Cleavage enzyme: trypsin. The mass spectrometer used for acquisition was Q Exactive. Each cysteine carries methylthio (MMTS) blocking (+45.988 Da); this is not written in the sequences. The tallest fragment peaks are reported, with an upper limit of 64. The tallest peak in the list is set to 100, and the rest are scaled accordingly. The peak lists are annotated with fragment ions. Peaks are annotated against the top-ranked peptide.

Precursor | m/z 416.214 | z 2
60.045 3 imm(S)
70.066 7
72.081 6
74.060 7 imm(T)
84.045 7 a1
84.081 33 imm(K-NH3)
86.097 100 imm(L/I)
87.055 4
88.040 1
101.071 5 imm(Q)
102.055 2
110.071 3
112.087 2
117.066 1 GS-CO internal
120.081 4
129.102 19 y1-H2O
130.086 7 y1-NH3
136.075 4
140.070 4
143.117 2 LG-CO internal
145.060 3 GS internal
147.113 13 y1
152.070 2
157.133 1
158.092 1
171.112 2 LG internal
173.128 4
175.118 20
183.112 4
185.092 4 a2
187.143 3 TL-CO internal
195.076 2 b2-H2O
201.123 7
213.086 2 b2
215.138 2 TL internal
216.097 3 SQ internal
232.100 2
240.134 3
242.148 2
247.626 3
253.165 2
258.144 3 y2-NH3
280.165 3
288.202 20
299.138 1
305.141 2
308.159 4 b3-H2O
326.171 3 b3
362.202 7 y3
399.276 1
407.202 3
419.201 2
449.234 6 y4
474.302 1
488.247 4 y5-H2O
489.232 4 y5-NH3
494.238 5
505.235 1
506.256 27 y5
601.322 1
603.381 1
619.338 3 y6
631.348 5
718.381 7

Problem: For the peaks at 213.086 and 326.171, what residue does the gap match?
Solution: Observed difference: 113.085. Matching residue: leucine or isoleucine (L/I). Residue mass: 113.084.

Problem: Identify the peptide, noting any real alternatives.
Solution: [Gln->pyro-Glu]-QTLGSSQK 99%

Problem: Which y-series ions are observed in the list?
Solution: y1, y3, y4, y5 and y6.

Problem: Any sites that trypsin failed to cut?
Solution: Zero missed sites.

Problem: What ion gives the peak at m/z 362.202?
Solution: The peak at m/z 362.202 comes from y3, that is, the last 3 residues (SQK), charge 1+.

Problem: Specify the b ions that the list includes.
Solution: b2 and b3.